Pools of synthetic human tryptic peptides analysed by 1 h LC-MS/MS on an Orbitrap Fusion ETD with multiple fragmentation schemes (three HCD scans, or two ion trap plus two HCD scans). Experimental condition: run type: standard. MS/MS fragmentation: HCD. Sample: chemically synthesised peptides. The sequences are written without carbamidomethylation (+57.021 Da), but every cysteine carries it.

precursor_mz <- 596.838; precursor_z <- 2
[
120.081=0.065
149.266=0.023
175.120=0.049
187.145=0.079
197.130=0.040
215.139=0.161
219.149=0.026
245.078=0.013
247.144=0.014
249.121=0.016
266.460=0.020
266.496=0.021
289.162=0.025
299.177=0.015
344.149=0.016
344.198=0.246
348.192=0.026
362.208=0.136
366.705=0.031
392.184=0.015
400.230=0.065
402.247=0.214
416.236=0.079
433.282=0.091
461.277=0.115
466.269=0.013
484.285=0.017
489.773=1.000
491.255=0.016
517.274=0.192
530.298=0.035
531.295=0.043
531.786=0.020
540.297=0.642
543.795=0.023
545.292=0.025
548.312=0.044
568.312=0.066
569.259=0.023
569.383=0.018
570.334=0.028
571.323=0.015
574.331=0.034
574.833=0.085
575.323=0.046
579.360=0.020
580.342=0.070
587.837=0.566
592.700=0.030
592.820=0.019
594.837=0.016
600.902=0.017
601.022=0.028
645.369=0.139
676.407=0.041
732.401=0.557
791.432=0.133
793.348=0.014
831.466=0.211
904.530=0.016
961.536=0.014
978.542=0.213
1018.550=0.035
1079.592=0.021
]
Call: ITFVSKDINR
Est. probability: 0.99
Calculated monoisotopic mass: 1191.6612 Da; Bond coverage: 9 of 9; Order not fixed by the main ion series: none
Fragment annotation: 120.08 Imm-F, 175.12 y1, 187.15 a2, 197.13 b2-H2O, 215.14 b2, 219.15 internal-FV-CO, 247.14 internal-FV, 289.16 y2, 344.20 b3-H2O, 348.19 internal-TFV, 362.21 b3, 366.71 y6²⁺, 402.25 y3, 416.24 y7²⁺, 433.28 a4, 461.28 b4, 489.77 y8²⁺, 517.27 y4, 530.30 b5-H2O, 531.30 y9-H2O²⁺, 531.79 y9-NH3²⁺, 540.30 y9²⁺, 548.31 b5, 587.84 p-H2O²⁺, 645.37 y5, 676.41 b6, 732.40 y6, 791.43 b7, 831.47 y7, 978.54 y8, 1018.55 b9, 1079.59 y9